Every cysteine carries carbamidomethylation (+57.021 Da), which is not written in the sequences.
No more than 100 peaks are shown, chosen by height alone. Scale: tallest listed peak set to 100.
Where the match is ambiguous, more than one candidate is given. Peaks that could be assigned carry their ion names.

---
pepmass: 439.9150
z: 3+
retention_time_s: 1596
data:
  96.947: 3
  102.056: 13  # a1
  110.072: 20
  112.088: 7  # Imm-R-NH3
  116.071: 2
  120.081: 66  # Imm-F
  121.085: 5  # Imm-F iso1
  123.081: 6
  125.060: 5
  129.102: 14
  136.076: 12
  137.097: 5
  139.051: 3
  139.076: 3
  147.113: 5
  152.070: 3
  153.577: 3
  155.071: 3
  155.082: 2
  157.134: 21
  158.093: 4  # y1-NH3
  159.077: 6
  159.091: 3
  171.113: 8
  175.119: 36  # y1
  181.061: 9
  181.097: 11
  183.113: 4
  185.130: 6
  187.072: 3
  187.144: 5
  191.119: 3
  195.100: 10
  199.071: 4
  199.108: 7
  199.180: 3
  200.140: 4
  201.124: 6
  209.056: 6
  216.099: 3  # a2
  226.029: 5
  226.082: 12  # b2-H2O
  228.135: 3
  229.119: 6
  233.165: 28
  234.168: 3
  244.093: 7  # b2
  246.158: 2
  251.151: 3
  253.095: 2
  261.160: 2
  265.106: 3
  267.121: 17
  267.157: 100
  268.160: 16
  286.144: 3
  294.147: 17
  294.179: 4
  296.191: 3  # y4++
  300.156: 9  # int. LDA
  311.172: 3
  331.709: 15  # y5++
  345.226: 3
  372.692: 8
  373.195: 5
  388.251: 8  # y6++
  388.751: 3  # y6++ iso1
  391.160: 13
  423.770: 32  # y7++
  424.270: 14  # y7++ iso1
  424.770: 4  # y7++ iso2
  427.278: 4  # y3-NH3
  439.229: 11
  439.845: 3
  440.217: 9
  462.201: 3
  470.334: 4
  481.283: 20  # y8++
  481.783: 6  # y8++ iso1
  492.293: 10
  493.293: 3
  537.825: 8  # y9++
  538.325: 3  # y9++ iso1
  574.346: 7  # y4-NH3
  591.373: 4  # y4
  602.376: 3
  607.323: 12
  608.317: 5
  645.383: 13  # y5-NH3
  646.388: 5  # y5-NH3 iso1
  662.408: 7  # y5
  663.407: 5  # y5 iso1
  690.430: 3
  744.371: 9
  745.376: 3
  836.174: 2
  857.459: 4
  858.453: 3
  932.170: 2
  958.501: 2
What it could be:
- ENLDAIAFLRR, 99%
Molecular formula: C58H96N18O17 | Theoretical neutral mass: 1316.7201 Da | Error: +2.3 ppm | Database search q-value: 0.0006 | Protein match: 1,4-alpha-glucan branching enzyme GlgB (glgB, A0A0K2GH17) | Protein positions: 348-358 | Organism: Nitrospira moscoviensis | Precursor neutral mass: 1316.723 Da

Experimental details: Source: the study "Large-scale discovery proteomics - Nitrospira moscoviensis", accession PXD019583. Species of origin: Nitrospira moscoviensis. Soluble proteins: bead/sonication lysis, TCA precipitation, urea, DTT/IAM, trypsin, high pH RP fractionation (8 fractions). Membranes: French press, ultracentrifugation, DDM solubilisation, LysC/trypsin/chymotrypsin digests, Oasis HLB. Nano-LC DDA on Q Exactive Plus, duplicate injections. Sample conditions: strain: M-1; genome: NZ_CP011801.1; material: cells; medium: NOB mineral salts medium with nitrite; setting: membrane bioreactor, steady state; extract: membrane protein fraction (DDM solubilised). The proteins had been digested by trypsin.